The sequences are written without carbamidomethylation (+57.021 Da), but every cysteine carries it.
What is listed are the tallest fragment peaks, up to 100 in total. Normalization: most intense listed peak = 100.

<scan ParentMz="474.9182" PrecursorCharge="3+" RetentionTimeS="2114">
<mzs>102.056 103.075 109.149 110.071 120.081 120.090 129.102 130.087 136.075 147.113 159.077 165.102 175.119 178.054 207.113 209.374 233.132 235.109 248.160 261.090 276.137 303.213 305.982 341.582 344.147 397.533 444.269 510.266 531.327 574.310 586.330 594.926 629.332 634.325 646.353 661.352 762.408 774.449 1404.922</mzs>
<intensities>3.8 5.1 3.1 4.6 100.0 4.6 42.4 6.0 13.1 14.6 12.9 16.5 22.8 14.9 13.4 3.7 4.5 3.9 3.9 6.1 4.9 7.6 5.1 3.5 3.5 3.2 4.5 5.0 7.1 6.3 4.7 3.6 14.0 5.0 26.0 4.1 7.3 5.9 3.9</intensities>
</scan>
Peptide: FQMELKDVERK
Match probability: 99%
Other contenders: none
Explained intensity: 59% | Cleavages seen: 7 of 10 | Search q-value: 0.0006 | Protein match: DNA repair protein RAD50 (RAD50, Q92878) | Taxon: Homo sapiens | Precursor neutral mass: 1421.733 Da | Residues whose order the peaks leave open: F1-Q2, M3-E4, V8-E9
Ions assigned:
147.113: y1
303.213: y2
531.327: y4
646.353: y5
774.449: y6
444.269: y7(2+)
574.310: y9(2+)
276.137: b2
129.102: y1-H2O
130.087: y1-NH3
629.332: y5-NH3
261.090: int. ME
344.147: int. DVE
102.056: immonium E
120.081: immonium F

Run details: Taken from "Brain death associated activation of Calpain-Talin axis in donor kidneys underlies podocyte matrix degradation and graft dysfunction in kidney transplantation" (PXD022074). The sample was prepared from Homo sapiens. Experimental condition: run type: fraction series; material: kidney cortex biopsy, pooled; fraction: gel slice 06. Protease for the digest: trypsin. Mass spectrometer: Q Exactive HF.